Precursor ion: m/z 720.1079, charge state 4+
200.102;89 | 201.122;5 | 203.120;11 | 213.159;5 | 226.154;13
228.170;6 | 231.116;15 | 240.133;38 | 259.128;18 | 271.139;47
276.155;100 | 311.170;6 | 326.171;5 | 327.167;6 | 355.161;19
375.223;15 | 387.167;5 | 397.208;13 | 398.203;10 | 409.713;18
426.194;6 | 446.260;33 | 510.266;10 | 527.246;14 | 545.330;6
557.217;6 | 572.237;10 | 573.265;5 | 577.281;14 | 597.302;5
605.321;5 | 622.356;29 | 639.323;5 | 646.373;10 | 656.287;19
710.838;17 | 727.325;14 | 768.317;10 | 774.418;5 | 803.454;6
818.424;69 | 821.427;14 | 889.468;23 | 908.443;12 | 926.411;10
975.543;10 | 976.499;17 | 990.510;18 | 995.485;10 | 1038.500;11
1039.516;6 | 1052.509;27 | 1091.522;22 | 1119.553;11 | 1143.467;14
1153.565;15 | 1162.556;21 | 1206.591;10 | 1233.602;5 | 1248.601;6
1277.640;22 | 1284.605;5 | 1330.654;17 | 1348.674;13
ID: AQAPAASAEEPKPVEAPAAN(deam)SDQTVAVKE
Posterior probability: 0.95
PTMs: deamidation on N20
Formula: C122H197N33O47
Theoretical neutral mass: 2876.4040 Da
Error: -0.5 ppm
Share of listed intensity explained: 62%
Measured neutral mass: 2876.402 Da
Order not shown by the fragments: A1-Q2, P4-A6, A8-E10, P11-P13, V14-A16, K28-E29
Annotation: 276.155 y2 | 200.102 b2 | 271.139 b3 | 240.133 internal APA | 446.260 y4 | 622.356 internal PKPVEA | 1052.509 b22++ | 889.468 y8 | 1091.522 y10 | 1162.556 y11 | 355.161 internal PAAN(deam) | 259.128 y2-NH3 | 1330.654 y13 | 976.499 y9 | 375.223 y3 | 527.246 internal PAASAE | 397.208 internal PVEA | 226.154 internal PK | 398.203 internal PAASA | 510.266 b6 | 646.373 y6 | 926.411 b10 | 327.167 internal PAAS | 545.330 y5 | 557.217 internal PAAN(deam)SD | 1248.601 b13 | 228.170 internal VK | 311.170 internal APAA | 1233.602 y12 | 597.302 b7 | 573.265 y11-NH3++ | 201.122 internal TV | 326.171 internal PVE

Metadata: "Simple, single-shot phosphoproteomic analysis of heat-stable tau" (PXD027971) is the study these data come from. The study covers Macaca mulatta and Rattus norvegicus. The sample: material: dorsolateral prefrontal cortex; time: 28.6 years of age; age group: aged; extract: heat-stable fraction, total lysate (unenriched). Cleavage enzyme: trypsin. The mass spectrometer used for acquisition was Q Exactive.